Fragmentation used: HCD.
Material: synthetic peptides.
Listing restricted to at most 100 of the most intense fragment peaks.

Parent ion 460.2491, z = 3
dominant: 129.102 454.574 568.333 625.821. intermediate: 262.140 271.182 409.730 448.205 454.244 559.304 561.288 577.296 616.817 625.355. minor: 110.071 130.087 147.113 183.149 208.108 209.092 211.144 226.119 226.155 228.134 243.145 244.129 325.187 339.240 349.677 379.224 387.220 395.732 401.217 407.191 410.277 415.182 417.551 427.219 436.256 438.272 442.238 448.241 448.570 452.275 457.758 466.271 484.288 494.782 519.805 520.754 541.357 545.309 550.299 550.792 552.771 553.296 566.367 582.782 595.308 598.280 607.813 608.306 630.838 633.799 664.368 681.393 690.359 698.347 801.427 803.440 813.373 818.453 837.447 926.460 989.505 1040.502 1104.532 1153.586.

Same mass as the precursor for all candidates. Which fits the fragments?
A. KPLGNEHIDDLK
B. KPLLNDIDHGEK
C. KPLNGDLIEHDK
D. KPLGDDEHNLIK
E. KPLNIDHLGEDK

Answer: E, KPLNIDHLGEDK.

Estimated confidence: 99%
Fragment ions: 147.113: y1, 262.140: y2, 448.205: y4, 561.288: y5, 698.347: y6, 349.677: y6++, 813.373: y7, 407.191: y7++, 926.460: y8, 1040.502: y9, 520.754: y9++, 1153.586: y10, 577.296: y10++, 625.821: y11++, 417.551: y11+++, 226.155: b2, 339.240: b3, 566.367: b5, 681.393: b6, 818.453: b7, 409.730: b7++, 466.271: b8++, 494.782: b9++, 559.304: b10++, 616.817: b11++, 129.102: y1-H2O, 130.087: y1-NH3, 244.129: y2-H2O, 436.256: b4-NH3, 664.368: b6-NH3, 801.427: b7-NH3, 401.217: b7-NH3++, 457.758: b8-NH3++, 550.299: b10-H2O++, 550.792: b10-NH3++, 607.813: b11-H2O++, 608.306: b11-NH3++, 454.244: parent-H2O+++, 454.574: parent-NH3+++, 183.149: internal-PL-CO, 211.144: internal-PL, 228.134: internal-LN, 325.187: internal-PLN, 415.182: internal-LGED, 438.272: internal-PLNI, 553.296: internal-PLNID, 690.359: internal-PLNIDH, 110.071: immonium H